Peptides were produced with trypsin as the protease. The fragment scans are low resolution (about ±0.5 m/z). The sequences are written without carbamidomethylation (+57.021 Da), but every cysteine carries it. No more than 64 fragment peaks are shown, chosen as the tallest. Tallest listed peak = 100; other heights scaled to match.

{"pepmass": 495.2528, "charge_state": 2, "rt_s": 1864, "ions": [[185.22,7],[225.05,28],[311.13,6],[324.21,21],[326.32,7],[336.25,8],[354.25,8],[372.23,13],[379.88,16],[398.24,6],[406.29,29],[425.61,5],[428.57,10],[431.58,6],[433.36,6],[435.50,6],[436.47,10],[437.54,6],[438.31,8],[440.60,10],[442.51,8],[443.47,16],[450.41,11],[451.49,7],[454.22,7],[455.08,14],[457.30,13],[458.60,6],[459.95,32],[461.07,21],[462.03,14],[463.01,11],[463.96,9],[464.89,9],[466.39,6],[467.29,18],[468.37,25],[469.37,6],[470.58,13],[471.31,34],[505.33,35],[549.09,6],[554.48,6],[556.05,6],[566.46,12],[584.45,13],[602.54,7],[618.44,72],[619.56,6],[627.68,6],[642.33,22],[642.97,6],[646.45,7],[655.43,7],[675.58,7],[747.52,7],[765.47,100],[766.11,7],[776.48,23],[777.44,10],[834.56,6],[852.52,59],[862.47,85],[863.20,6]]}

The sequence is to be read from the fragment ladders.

Precursor m/z = 495.2528, charge = 2+, neutral mass = 988.491 Da.

Reading from the C-terminal end, the y series starts at water plus a proton (19.018):
y? 406.29: +387.27 = unidentified residues
y? 505.33: +99.04 = V
y? 618.44: +113.11 = L/I
y? 765.47: +147.03 = F
y? 852.52: +87.05 = S
Whole peptide (MH+) minus the last y ion: 136.98 = H

Starting from a proton (1.007), the b series reads from the N-terminus:
b2 225.05: +224.04 = a gap that may be H + S (this step gives no order)
b3 372.23: +147.18 = F
b5 584.45: +212.22 = a gap that may be D + P, or L/I + V (this step gives no order)
b6 655.43: +70.98 = A
From the last b ion up to MH+ less water: 316.06 = a gap that may be C(+57.02) + R (this step gives no order)

These steps get as far as HSFLVA<gap 316.06>, leaving the gaps open. I and L are not distinguished.

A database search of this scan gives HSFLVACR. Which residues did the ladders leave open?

The gap of 316.06 is C[+57.0215]R, calculated 316.132.
The peptide's calculated mass is 988.491 Da.

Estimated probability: 0.99
Peaks accounted for: 406.29 (y3 +ACR), 505.33 (y4 +V), 618.44 (y5 +L), 765.47 (y6 +F), 852.52 (y7 +S), 225.05 (b2 +HS), 372.23 (b3 +F), 584.45 (b5 +LV), 655.43 (b6 +A), 834.56 (y7-H2O), 354.25 (b3-H2O), 467.29 (b4-H2O), 566.46 (b5-H2O), 457.30 (a4), 619.56 (y5 iso1)